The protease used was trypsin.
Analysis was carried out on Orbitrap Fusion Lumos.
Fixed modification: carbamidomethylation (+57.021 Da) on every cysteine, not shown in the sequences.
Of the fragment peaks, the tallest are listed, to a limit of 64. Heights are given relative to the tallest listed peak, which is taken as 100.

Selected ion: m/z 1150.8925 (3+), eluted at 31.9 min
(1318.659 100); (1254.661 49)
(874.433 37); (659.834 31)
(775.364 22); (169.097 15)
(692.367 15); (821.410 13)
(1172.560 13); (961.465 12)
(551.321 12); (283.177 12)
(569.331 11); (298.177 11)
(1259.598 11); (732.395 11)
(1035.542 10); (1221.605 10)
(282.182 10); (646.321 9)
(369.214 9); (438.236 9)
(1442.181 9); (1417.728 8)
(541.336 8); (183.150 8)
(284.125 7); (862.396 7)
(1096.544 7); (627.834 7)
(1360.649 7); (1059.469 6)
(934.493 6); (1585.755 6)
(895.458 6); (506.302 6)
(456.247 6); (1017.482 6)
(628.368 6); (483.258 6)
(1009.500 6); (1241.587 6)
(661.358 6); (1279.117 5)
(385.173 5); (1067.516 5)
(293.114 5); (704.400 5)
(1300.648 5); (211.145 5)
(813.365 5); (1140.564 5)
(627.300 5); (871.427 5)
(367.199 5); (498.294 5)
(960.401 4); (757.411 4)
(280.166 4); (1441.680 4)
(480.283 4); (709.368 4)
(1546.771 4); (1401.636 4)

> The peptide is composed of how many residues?
Peptide length = 31 residues.

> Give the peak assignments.
mz,ion
506.30,y4
692.37,y6 +GE
821.41,y7 +E
934.49,y8 +I
1035.54,y9 +T
1221.61,y11 +GE
1318.66,y12 +P
659.83,y12^2
1417.73,y13 +V
709.37,y13^2
1546.77,y14 +E
1096.54,y20^2
1441.68,y25^2
169.10,b2 +AP
282.18,b3 +I
369.21,b4 +S
456.25,b5 +S
569.33,b6 +L
732.40,b7 +Y
895.46,b8 +Y
1009.50,b9 +N
1172.56,b10 +Y
1259.60,b11 +S
871.43,b16^2
1017.48,b18^2 +YE
628.37,y6-CH4SO
757.41,y7-CH4SO
1254.66,y12-CH4SO
1300.65,y12-H2O
627.83,y12-CH4SO^2
438.24,b5-H2O
551.32,b6-H2O
1241.59,b11-H2O
541.34,a6
704.40,a7
183.15,int. PI-CO
211.15,int. PI
280.17,int. PIS-H2O
283.18,int. PGK
284.13,int. PGE
293.11,int. EY
298.18,int. PIS
385.17,int. PGET
483.26,int. PGKAE
498.29,int. PISSL
627.30,int. PGETIE
646.32,int. PGKAEY
661.36,int. PISSLY
1442.18,y25^2+i

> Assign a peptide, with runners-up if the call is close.
APISSLYYNYSPGKAEYEVPGETIEGEM(+15.99)VLK, secure, 99%

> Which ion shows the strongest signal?
Assignment for m/z 1318.659: y12, i.e. the last 12 residues (PGETIEGEMVLK), charge 1+.

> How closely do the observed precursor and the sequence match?
m/z calculated: 1150.8936. Resulting error: -0.9 ppm.